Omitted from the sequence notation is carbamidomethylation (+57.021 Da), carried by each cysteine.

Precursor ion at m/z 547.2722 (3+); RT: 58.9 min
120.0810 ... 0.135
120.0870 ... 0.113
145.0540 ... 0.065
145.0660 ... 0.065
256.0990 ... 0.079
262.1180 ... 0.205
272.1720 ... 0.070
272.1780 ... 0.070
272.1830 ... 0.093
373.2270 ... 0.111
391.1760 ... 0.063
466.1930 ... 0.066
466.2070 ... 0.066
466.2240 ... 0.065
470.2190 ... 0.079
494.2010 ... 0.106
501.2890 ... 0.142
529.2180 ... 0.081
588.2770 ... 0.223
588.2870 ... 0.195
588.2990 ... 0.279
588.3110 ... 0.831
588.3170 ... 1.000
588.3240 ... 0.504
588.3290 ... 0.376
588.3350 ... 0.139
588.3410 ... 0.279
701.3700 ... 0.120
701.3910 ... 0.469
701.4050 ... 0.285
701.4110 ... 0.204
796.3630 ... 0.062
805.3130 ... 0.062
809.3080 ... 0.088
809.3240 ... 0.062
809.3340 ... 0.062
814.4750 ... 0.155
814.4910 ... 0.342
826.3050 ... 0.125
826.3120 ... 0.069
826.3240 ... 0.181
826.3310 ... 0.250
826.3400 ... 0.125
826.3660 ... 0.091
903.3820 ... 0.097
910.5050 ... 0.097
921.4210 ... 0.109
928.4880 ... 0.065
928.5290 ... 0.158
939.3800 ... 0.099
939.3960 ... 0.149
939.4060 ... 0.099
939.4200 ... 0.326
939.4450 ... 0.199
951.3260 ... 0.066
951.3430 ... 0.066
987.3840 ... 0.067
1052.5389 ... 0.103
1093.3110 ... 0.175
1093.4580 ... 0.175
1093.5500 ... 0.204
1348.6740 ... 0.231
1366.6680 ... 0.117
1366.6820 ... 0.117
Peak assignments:
- y2 +PR, 272.1720
- y5 +SQT, 588.3110
- y6 +L, 701.3910
- y7 +L, 814.4750
- y8 +N, 928.5290
- b8, 826.3400
- b9 +L, 939.4200
- y8-H2O, 910.5050
- b8-NH3, 809.3080
- b9-H2O, 921.4210
- F immonium, 120.0810
Peptide call: GSEGYAFNLLSQTPR
Conf.: probable
Runners-up: none found
Formula: C72H110N20O24 | Calculated monoisotopic mass: 1638.8002 Da | Matched intensity: 23% | Cleavages seen: 5 of 14 | Order taken from the database: G1-F7, S11-T13, P14-R15

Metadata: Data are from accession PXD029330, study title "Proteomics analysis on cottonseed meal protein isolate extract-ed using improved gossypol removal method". The sample was taken from Gossypium hirsutum. The study developed an alkaline extraction with an acidified ethanol gossypol-removal step to make a cottonseed meal protein isolate fit for human food. Label-free shotgun proteomics compared the isolate before and after gossypol removal, with three biological replicates each. Digestibility fractions from an in vitro pepsin and trypsin/chymotrypsin assay were also profiled. Recorded for this sample: material: cottonseed meal protein isolate; treatment: gossypol removal (phosphoric acid in ethanol). Enzyme: trypsin. Acquired on TripleTOF 6600.